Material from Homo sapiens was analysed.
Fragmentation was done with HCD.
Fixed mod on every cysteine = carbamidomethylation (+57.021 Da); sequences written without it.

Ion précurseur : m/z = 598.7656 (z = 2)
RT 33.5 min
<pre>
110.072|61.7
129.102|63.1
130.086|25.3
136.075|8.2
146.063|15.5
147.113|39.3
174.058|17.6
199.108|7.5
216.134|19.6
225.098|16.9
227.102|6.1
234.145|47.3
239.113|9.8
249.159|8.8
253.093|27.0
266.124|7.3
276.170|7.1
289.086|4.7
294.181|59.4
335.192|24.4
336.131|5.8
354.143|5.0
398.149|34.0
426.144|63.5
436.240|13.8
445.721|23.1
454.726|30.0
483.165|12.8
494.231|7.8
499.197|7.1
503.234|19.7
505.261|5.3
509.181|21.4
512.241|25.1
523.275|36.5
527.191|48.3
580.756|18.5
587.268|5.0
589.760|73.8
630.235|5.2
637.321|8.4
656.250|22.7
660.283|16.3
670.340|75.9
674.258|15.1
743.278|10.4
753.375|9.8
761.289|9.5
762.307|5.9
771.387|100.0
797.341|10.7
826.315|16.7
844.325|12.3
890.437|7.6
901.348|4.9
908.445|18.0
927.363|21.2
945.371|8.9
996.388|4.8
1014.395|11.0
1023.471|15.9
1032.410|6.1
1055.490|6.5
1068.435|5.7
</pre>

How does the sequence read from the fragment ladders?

The precursor has m/z 598.7656 and charge 2+, which gives a neutral mass of 1195.517 Da.

y ladder (C-terminus first), start = water + proton (19.018):
y1 147.113: +128.095 = K
y2 234.145: +87.032 = S
y3 335.192: +101.047 = T
y4 436.240: +101.048 = T
y5 523.275: +87.035 = S
y6 670.340: +147.065 = F
y7 771.387: +101.047 = T
y8 908.445: +137.058 = H
y9 1023.471: +115.026 = D
From the last y ion to the intact peptide (MH+): 173.05 = M with the terminal +42.01

b series (read from the N-terminus; start 1.007, a proton):
b1 174.058: +173.051 = M with the terminal +42.01
b2 289.086: +115.028 = D
b3 426.144: +137.058 = H
b4 527.191: +101.047 = T
b5 674.258: +147.067 = F
b6 761.289: +87.031 = S

[Acetyl]-MDHTFSTTSK is the matched peptide, and its calculated mass is 1195.518 Da.

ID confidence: secure
Peak labels: 147.113 y1; 234.145 y2; 335.192 y3; 436.240 y4; 523.275 y5; 670.340 y6; 771.387 y7; 908.445 y8; 454.726 y8^2; 1023.471 y9; 512.241 y9^2; 174.058 b1; 289.086 b2; 426.144 b3; 527.191 b4; 674.258 b5; 761.289 b6; 129.102 y1-H2O; 130.086 y1-NH3; 216.134 y2-H2O; 505.261 y5-H2O; 753.375 y7-H2O; 890.437 y8-H2O; 445.721 y8-H2O^2; 503.234 y9-H2O^2; 509.181 b4-H2O; 656.250 b5-H2O; 743.278 b6-H2O; 844.325 b7-H2O; 945.371 b8-H2O; 1032.410 b9-H2O; 146.063 a1; 398.149 a3; 499.197 a4; 589.760 precursor-H2O^2; 225.098 DH-CO internal; 239.113 HT internal; 253.093 DH internal; 336.131 DHT-H2O internal; 354.143 DHT internal; 110.072 immonium H